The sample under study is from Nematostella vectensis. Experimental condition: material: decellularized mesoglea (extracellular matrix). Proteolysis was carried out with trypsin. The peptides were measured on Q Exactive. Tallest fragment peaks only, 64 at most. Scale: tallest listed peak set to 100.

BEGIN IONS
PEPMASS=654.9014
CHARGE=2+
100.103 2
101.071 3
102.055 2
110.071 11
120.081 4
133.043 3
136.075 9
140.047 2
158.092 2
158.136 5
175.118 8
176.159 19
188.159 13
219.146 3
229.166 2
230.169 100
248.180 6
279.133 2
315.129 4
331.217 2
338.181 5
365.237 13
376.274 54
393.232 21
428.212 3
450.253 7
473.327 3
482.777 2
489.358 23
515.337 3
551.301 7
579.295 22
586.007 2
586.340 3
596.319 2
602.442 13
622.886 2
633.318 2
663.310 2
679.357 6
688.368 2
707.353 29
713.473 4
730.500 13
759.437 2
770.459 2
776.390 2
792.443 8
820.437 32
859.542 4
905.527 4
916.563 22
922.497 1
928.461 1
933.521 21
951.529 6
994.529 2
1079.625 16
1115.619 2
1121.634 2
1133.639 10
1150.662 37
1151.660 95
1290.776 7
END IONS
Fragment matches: 376.274 y1+ | 489.358 y2+ | 602.442 y3+ | 730.500 y4+ | 859.542 y5+ | 916.563 y6+ | 393.232 b1+ | 450.253 b2+ | 579.295 b3+ | 707.353 b4+ | 820.437 b5+ | 933.521 b6+ | 713.473 y4-NH3+ | 365.237 a1+ | 551.301 a3+ | 679.357 a4+ | 792.443 a5+ | 905.527 a6+ | 315.129 internal-GEQ | 428.212 internal-GEQL | 101.071 immonium Q | 102.055 immonium E | 136.075 immonium Y | 230.169 cleaved tag
Peptide: (tmt)-YGEQLIK(tmt)
Match probability: 99%
Chemical formula: C55[13C]8H103N11[15N]2O16; Share of listed intensity explained: 59%; Bonds covered: 6 of 6; Order not shown by the fragments: none